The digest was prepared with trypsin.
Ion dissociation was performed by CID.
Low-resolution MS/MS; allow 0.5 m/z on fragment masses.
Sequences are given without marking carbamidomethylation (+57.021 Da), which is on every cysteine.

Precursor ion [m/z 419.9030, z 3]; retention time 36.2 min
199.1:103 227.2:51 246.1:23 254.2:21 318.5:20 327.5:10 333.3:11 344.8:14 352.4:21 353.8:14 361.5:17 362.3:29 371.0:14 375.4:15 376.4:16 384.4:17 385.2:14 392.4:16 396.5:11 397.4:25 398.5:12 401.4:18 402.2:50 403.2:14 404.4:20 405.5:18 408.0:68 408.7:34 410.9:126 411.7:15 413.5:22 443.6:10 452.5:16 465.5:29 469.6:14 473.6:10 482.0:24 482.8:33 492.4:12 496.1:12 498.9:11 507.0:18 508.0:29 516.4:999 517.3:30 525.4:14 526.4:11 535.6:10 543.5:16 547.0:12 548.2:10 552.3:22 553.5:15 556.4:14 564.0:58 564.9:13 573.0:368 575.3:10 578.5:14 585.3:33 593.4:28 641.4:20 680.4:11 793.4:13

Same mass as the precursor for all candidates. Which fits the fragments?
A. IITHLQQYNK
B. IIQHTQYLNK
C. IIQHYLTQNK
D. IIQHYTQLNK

Answer: A

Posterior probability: 98%
Explained peaks: 199.1 a2; 227.2 b2; 397.4 y6++; 516.4 y8++; 552.3 y4; 573.0 y9++